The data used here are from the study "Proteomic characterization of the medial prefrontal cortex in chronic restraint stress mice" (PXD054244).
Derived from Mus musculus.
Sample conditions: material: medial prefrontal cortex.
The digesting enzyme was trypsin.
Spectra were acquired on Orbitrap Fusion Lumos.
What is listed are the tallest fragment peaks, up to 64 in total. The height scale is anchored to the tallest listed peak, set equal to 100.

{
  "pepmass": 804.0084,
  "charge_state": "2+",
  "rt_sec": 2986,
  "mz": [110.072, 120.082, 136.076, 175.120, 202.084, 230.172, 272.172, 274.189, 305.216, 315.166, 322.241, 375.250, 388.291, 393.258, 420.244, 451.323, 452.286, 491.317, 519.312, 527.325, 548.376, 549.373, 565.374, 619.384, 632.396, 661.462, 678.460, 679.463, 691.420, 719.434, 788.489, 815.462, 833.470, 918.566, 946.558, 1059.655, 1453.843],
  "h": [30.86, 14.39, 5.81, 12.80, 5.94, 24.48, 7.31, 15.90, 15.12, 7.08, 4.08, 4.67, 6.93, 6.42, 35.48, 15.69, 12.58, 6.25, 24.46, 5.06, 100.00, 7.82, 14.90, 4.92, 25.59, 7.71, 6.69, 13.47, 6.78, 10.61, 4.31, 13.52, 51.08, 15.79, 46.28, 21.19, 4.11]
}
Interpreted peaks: int SN (202.084); tag ion (305.216); int LSN (315.166); b1 (420.244); y1 (451.323); a2 (491.317); b2 (519.312); y2 (548.376); b3 (632.396); y3 (661.462); b4 (719.434); b5-H2O (815.462); b5 (833.470); a6 (918.566); b6 (946.558); b7 (1059.655)
Rank 1: (+304.21)-DVLSNLIPK(+304.21)
Reliability: firm, 99%
Other candidates: -
Modified residues: a TMTpro tag on the N-terminus and a TMTpro tag on K9
Calculated mass: 1605.9951 Da
Precursor error: +4.5 ppm
Order taken from the database: none